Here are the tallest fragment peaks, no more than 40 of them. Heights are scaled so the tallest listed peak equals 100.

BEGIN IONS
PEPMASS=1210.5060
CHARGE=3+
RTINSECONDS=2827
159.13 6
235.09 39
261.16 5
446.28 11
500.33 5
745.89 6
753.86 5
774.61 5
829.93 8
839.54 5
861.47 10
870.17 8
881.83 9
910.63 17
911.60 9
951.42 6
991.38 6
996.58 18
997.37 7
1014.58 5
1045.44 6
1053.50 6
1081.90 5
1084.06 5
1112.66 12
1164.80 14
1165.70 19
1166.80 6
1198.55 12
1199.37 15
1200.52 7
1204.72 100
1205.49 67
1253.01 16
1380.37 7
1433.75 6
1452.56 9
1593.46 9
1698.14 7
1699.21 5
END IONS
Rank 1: HPSWEEEDDGGVWNTAGSQGSTSSHNSASWGQGGK (confidence 0.90)
Molecular formula: C151H213N47O59
Theoretical neutral mass: 3628.5112 Da
Backbone bonds with an ion: 11 of 34
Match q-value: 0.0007
Measured neutral mass: 3628.496 Da
What each peak is:
y3 261.16
y5 446.28
y10 991.38
y15++ 745.89
y16++ 774.61
y18++ 881.83
y19++ 910.63
y21++ 996.58
y22++ 1053.50
y26++ 1253.01
y33++ 1698.14
b2 235.09
y12-NH3 1198.55
b15-H2O++ 861.47
b22++ or y34+++ 1164.80
b23-H2O++ or b23-NH3++ 1199.37
prec-H2O+++ 1204.72
imm. W 159.13

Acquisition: The sample was obtained from Mus musculus. Sample details: strain: Swiss; material: brain synaptic membrane fraction; time: postnatal day 15. Digestion was done with trypsin. The measurements used Orbitrap Fusion as the mass spectrometer and HCD for fragmentation. Expect fragment mass errors of up to 0.5 m/z.